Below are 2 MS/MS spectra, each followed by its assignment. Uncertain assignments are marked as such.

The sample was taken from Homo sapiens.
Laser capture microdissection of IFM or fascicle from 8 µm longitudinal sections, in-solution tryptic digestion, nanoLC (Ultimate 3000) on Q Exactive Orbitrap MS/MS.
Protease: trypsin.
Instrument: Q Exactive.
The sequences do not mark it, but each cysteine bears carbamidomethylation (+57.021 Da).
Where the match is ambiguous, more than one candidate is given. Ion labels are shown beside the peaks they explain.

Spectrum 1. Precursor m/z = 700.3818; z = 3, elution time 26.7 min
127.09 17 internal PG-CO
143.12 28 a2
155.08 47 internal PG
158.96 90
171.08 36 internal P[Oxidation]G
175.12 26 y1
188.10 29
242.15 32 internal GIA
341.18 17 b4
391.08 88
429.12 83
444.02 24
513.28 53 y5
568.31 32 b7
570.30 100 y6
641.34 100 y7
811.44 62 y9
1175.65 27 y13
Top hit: GLP[Oxidation]GVAGAVGEPGPLGIAGPP[Oxidation]GAR
Certainty: 0.35

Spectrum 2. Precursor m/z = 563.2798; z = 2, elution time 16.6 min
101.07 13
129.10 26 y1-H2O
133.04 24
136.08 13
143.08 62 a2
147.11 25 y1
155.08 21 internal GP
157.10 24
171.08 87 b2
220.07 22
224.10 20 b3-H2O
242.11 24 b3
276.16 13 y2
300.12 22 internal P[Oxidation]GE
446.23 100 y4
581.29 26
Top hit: GP[Oxidation]AGPNGIP[Oxidation]GEK
Certainty: 0.35